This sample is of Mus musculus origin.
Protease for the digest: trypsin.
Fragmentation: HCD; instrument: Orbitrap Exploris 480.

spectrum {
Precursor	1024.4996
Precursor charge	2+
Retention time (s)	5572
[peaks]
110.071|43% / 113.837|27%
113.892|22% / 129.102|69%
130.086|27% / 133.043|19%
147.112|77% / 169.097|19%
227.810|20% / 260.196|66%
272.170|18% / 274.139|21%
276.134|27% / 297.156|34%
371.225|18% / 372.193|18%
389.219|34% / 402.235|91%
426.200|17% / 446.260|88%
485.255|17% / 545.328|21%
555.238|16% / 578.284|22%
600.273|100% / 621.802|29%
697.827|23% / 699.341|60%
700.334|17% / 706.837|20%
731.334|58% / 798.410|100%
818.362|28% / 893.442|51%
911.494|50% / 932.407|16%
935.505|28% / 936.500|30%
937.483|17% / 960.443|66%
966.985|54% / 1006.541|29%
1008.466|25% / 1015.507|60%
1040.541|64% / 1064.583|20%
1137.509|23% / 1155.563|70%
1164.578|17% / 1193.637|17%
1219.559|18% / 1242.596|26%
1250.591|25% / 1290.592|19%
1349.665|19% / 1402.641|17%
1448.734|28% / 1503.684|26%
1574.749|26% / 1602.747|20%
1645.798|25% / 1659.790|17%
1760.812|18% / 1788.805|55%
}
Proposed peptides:
1) DRNVDVVLEDSC[Carbamidomethyl]TVGEIK (confidence 0.99)
Molecular formula: C84H142N24O33S
Monoisotopic mass: 2046.9892 Da
Error: -2.2 ppm
Share of listed intensity explained: 61%
Backbone bonds with an ion: 13 of 17
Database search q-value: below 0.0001
From protein: FAS-associated factor 1 (Faf1, P54731)
Order not shown by the fragments: R2-D5, G15-E16
Fragment annotation: 147.112 = y1, 260.196 = y2, 446.260 = y4, 545.328 = y5, 893.442 = y8, 1008.466 = y9, 1137.509 = y10, 1250.591 = y11, 1349.665 = y12, 1448.734 = y13, 966.985 = y17 2+, 600.273 = b5, 699.341 = b6, 798.410 = b7, 911.494 = b8, 1040.541 = b9, 1155.563 = b10, 578.284 = b10 2+, 1242.596 = b11, 621.802 = b11 2+, 1402.641 = b12, 1503.684 = b13, 1602.747 = b14, 1788.805 = b16, 129.102 = y1-H2O, 130.086 = y1-NH3, 371.225 = y3-H2O, 1645.798 = y15-NH3, 1574.749 = a14, 1760.812 = a16, 1015.507 = precursor-H2O 2+, 133.043 = C(cam) immonium